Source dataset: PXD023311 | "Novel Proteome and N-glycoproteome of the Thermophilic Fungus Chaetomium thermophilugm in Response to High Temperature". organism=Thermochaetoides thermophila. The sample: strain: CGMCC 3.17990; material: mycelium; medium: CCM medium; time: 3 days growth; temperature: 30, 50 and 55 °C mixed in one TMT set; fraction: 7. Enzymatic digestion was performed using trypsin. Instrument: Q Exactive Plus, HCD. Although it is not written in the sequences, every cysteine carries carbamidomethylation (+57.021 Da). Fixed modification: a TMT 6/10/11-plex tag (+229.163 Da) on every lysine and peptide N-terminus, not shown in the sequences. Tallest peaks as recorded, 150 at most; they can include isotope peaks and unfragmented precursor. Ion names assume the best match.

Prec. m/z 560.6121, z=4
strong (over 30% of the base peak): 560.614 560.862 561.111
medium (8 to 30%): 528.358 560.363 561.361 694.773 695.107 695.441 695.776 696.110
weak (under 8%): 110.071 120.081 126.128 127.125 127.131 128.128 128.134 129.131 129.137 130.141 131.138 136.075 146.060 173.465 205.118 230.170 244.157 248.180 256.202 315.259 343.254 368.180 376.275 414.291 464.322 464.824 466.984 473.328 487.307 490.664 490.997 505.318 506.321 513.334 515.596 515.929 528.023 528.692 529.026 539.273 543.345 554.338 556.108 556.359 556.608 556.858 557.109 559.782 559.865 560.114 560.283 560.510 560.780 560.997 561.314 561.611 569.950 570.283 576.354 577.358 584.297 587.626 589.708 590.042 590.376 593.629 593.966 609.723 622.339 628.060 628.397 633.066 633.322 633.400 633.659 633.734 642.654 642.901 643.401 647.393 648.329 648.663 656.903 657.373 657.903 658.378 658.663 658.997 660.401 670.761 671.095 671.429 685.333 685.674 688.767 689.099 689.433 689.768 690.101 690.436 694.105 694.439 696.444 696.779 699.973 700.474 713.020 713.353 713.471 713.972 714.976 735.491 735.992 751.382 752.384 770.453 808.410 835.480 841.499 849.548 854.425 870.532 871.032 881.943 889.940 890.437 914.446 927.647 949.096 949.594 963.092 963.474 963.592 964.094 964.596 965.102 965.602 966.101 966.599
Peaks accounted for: {"560.61": "prec++++", "560.86": "prec++++ isotope", "561.11": "prec++++ 2nd isotope", "561.36": "prec++++ 3rd isotope", "528.36": "y8+++", "528.69": "y8+++ isotope", "657.37": "b4", "230.17": "cleaved tag", "376.28": "y1", "127.13": "reporter ion", "130.14": "reporter ion", "126.13": "reporter ion", "129.14": "reporter ion", "131.14": "reporter ion", "128.13": "reporter ion", "464.32": "y4++", "127.13": "reporter ion", "128.13": "reporter ion", "129.13": "reporter ion", "633.07": "y11+++", "656.90": "b8++", "633.40": "y11+++ isotope", "529.03": "y8+++ 2nd isotope", "473.33": "y2", "556.36": "prec-NH3++++", "556.61": "prec-NH3++++ isotope", "556.86": "prec-NH3++++ 2nd isotope", "658.38": "b4 isotope", "464.82": "y4++ isotope", "589.71": "b10+++", "633.73": "y11+++ 2nd isotope", "735.49": "y7++", "590.04": "b10+++ isotope", "343.25": "b1", "699.97": "y6++", "700.47": "y6++ isotope", "927.65": "y4", "556.11": "prec-H2O++++", "735.99": "y7++ isotope", "466.98": "y6+++", "543.35": "int ANK", "315.26": "a1", "414.29": "b2", "490.66": "y7+++", "770.45": "b5", "949.59": "y11++ isotope", "949.10": "y11++", "557.11": "prec-NH3++++ 3rd isotope", "849.55": "y9++", "491.00": "y7+++ isotope", "590.38": "b10+++ 2nd isotope", "841.50": "b6"}
Rank 1: IAQDLANKPKPK
How sure: 99%
Alternative assignments: none found
Monoisotopic mass: 2238.4235 Da; From protein: Ubiquitin conjugating enzyme-like protein (CTHT_0041730, G0SAC0); Location: 107-118; Taxon: Chaetomium thermophilum; Measured neutral mass: 2238.419 Da; Order taken from the database: N7-K8, P9-K10